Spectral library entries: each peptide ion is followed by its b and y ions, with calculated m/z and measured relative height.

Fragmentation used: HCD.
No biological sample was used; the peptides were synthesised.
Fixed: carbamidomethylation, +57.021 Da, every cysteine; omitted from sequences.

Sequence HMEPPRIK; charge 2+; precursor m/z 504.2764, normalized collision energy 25
[147.113, 0.02] "y1+"
[269.107, 0.80] "b2+"
[305.705, 0.02] "y5++"
[374.682, 0.01] "b6++"
[398.149, 0.37] "b3+"
[431.224, 0.02] "b7++"
[435.747, 0.09] "y7++"
[513.351, 0.02] "y4+"
[610.404, 1.00] "y5+"
[739.446, 0.90] "y6+"
[748.356, 0.02] "b6+"
[870.487, 0.54] "y7+"

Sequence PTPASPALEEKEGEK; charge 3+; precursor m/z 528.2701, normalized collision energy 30
[147.113, 0.06] "y1+"
[199.108, 0.38] "b2+"
[295.661, 0.01] "y5++"
[333.177, 0.06] "y3+"
[360.182, 0.02] "y6++"
[367.198, 0.01] "b4+"
[424.703, 0.01] "y7++"
[454.230, 0.04] "b5+"
[481.245, 0.03] "y8++"
[516.764, 0.02] "y9++"
[565.290, 0.28] "y10++"
[590.314, 0.06] "y5+"
[608.806, 0.40] "y11++"
[622.320, 0.05] "b7+"
[644.325, 0.13] "y12++"
[692.851, 1.00] "y13++"
[719.357, 0.08] "y6+"
[735.404, 0.01] "b8+"
[743.375, 0.10] "y14++"
[848.400, 0.14] "y7+"
[961.484, 0.10] "y8+"
[1032.521, 0.05] "y9+"
[1129.573, 0.25] "y10+"
[1216.606, 0.08] "y11+"
[1287.643, 0.03] "y12+"

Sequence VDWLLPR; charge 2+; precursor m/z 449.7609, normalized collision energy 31
[175.119, 0.18] "y1+"
[215.103, 0.21] "b2+"
[272.172, 0.49] "y2+"
[342.713, 0.03] "y5++"
[385.256, 0.70] "y3+"
[401.182, 0.11] "b3+"
[498.340, 0.96] "y4+"
[514.266, 0.02] "b4+"
[684.419, 1.00] "y5+"
[799.446, 0.60] "y6+"

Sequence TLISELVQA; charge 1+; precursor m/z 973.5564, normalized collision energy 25
[215.139, 0.09] "b2+"
[218.114, 0.15] "y2+"
[317.182, 0.07] "y3+"
[328.223, 0.12] "b3+"
[415.255, 0.07] "b4+"
[430.266, 0.07] "y4+"
[544.298, 0.56] "b5+"
[559.309, 0.05] "y5+"
[646.341, 0.07] "y6+"
[657.382, 1.00] "b6+"
[756.450, 0.74] "b7+"
[759.425, 0.04] "y7+"
[884.509, 0.19] "b8+"

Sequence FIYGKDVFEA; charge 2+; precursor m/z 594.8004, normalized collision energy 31
[219.098, 0.09] "y2+"
[261.160, 0.59] "b2+"
[366.166, 0.04] "y3+"
[383.193, 0.01] "y7++"
[424.223, 0.03] "b3+"
[464.724, 0.01] "y8++"
[481.245, 0.02] "b4+"
[580.261, 0.01] "y5+"
[609.340, 0.02] "b5+"
[708.356, 0.09] "y6+"
[724.366, 0.13] "b6+"
[765.378, 0.26] "y7+"
[823.435, 0.29] "b7+"
[928.441, 1.00] "y8+"
[970.503, 0.15] "b8+"
[1041.525, 0.05] "y9+"
[1099.546, 0.02] "b9+"

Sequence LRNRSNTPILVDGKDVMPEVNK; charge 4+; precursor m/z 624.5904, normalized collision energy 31
[147.113, 0.51] "y1+"
[261.156, 0.35] "y2+"
[360.224, 0.09] "y3+"
[526.802, 0.14] "b9++"
[530.279, 0.05] "y9++"
[558.790, 0.24] "y10++"
[560.644, 0.49] "b15+++"
[583.344, 0.29] "b10++"
[586.320, 0.64] "y5+"
[593.667, 0.16] "b16+++"
[632.878, 0.26] "b11++"
[637.347, 0.05] "b17+++"
[690.391, 1.00] "b12++"
[712.713, 0.14] "b19+++"
[717.360, 0.27] "y6+"
[718.902, 0.35] "b13++"
[794.757, 0.09] "y21+++"
[816.428, 0.22] "y7+"
[827.448, 0.13] "y15++"
[840.463, 0.20] "b15++"
[931.455, 0.29] "y8+"

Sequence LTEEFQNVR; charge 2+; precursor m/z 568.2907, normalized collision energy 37
[175.119, 0.38] "y1+"
[215.139, 0.29] "b2+"
[258.648, 0.01] "y4++"
[274.187, 0.16] "y2+"
[332.182, 0.03] "y5++"
[344.182, 0.03] "b3+"
[388.230, 0.33] "y3+"
[473.224, 0.02] "b4+"
[516.289, 0.46] "y4+"
[663.357, 0.89] "y5+"
[792.400, 0.80] "y6+"
[921.442, 1.00] "y7+"
[961.463, 0.01] "b8+"
[1022.490, 0.45] "y8+"

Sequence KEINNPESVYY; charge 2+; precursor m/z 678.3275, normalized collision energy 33
[182.081, 0.58] "y1+"
[258.145, 0.03] "b2+"
[345.145, 0.98] "y2+"
[348.687, 0.06] "b6++"
[371.229, 0.09] "b3+"
[413.209, 0.17] "b7++"
[456.725, 0.07] "b8++"
[485.272, 0.05] "b4+"
[599.315, 0.37] "b5+"
[757.340, 0.05] "y6+"
[825.410, 0.17] "b7+"
[912.442, 0.41] "b8+"
[1011.511, 1.00] "b9+"
[1174.574, 0.15] "b10+"